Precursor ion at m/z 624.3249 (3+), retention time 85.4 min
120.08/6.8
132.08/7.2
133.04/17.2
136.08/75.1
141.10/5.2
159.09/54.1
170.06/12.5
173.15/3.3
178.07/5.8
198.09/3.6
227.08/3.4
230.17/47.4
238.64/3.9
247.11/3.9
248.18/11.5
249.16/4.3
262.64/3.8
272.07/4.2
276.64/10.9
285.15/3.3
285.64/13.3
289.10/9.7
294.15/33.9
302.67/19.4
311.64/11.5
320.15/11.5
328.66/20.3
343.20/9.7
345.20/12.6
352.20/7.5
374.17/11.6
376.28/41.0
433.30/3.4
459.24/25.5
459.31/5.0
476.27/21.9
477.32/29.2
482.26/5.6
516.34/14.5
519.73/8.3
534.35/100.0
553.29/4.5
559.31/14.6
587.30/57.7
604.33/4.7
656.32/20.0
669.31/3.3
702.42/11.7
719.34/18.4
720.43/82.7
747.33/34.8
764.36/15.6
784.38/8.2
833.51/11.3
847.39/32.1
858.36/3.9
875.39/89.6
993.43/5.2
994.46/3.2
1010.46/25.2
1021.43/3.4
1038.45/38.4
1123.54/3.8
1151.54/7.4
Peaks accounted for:
133.04,Imm-C(cam)
136.08,Imm-Y
159.09,Imm-W
230.17,tag ion
289.10,int. QC[Carbamidomethyl]
345.20,b1
352.20,y4-17^2
376.28,y1
459.24,b2
459.31,y2-18
477.32,y2
516.34,y3-18
534.35,y3
559.31,a3
587.30,b3
702.42,y4-18
719.34,a4
720.43,y4
747.33,b4
833.51,y5
847.39,a5
858.36,b5-17
875.39,b5
1010.46,a6
1021.43,b6-17
1038.45,b6
1123.54,a7
1151.54,b7
Peptide matches:
* [TMT6plex]-DNQC[Carbamidomethyl]QYIWGTK[TMT6plex], very high
Backbone bonds with an ion: 10 of 10
Taxon: Mus musculus
Observed mass: 1869.953 Da
Order taken from the database: none

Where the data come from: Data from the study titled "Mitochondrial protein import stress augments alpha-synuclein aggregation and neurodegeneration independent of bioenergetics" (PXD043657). organism=Mus musculus. Sample details: material: spinal cord, Triton X-100 insoluble fraction; extract: 0.5% Triton X-100 insoluble fraction. Enzymatic digestion was performed using trypsin. What were the spectra measured on? Orbitrap Fusion Lumos.